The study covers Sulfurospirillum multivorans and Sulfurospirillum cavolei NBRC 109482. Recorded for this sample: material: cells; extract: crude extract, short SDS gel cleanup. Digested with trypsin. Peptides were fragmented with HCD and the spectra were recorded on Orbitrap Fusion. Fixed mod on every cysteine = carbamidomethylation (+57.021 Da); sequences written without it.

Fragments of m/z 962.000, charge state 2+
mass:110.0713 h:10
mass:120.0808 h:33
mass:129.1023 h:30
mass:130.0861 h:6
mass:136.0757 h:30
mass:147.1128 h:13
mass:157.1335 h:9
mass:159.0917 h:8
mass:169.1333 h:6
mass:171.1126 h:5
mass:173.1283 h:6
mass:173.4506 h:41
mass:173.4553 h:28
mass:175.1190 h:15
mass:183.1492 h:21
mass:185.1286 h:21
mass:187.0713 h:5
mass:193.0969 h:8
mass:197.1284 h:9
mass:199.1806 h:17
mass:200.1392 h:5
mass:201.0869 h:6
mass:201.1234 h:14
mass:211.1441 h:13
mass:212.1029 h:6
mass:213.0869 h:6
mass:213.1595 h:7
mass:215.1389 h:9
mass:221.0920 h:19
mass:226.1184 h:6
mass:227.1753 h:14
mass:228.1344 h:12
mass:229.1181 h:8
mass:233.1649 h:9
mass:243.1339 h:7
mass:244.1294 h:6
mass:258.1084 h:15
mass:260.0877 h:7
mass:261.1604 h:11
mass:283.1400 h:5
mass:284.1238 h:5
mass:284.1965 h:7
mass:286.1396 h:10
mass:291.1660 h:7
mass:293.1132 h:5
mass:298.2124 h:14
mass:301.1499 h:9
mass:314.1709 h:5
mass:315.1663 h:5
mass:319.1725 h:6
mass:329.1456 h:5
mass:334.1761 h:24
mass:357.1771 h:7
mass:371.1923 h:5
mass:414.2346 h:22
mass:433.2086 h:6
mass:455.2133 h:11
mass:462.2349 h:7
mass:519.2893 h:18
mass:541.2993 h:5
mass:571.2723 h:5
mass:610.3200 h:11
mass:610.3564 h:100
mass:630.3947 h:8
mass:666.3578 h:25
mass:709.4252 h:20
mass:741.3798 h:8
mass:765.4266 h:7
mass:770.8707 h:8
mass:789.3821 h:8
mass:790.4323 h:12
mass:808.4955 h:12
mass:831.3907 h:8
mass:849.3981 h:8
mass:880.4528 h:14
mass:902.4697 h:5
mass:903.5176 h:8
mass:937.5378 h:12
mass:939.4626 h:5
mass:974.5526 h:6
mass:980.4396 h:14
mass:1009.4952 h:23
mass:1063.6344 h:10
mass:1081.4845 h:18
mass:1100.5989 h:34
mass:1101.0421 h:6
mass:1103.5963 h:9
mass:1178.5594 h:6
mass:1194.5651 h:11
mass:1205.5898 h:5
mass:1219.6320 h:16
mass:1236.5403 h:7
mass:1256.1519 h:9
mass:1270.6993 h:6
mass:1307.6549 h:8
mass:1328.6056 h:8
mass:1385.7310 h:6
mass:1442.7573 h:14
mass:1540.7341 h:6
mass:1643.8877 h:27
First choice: GYLFGDGIYEVVPVIN(-17.03)GK
Est. probability: 0.70
Next best: none
Measured neutral mass: 1921.985 Da
Peak assignments: immonium F 120.08 | y1-H2O 129.10 | y1-NH3 130.09 | immonium Y 136.08 | y1 147.11 | a2 193.10 | b2 221.09 | y3-H2O 283.14 | y3-NH3 284.12 | int DGI 286.14 | y3 301.15 | b3 334.18 | y4 414.23 | int LFGD 433.21 | y6 610.36 | y7 709.43 | y8 808.50 | y9 937.54 | y10 1100.60 | y12 1270.70 | y13 1385.73 | y14 1442.76